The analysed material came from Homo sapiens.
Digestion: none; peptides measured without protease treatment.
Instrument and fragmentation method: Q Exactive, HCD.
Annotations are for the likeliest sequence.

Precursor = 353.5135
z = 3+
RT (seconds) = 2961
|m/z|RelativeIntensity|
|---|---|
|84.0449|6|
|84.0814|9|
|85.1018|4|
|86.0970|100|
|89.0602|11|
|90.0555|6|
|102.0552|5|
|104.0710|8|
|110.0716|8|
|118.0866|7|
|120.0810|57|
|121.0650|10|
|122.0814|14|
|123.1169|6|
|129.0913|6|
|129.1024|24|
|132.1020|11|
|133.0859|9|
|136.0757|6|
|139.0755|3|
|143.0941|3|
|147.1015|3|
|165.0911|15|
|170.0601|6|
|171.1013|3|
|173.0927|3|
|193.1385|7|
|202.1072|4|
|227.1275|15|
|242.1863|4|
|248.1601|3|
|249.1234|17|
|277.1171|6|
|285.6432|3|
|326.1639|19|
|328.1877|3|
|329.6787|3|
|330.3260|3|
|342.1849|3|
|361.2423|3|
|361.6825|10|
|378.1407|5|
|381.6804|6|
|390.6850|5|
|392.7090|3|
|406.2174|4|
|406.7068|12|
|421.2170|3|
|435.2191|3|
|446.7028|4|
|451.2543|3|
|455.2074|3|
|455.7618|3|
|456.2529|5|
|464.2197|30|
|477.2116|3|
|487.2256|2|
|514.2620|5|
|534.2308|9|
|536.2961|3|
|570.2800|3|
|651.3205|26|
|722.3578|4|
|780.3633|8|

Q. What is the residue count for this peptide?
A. Length: 8 residues.

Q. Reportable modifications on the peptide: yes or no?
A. No modifications to list.

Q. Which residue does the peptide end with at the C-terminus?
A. Leucine or isoleucine, written L/I.

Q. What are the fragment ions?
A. y1 (132.1020); b2 (277.1171); b4 (570.2800); b4^2 (285.6432); b5^2 (342.1849); b6^2 (406.7068); b7^2 (464.2197); a2 (249.1234); internal RIED (514.2620); internal EHRI (536.2961); imm. E-H2O (84.0449); imm. L/I (86.0970); imm. E (102.0552); imm. H (110.0716); imm. F (120.0810)

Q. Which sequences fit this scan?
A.
1) FEHRIEDL	98%

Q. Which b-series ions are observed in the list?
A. b2, b4, b5, b6 and b7.

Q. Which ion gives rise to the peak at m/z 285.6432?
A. The peak at m/z 285.6432 is b4^2: the first 4 residues (FEHR), charge 2+.

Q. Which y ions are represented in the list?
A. y1.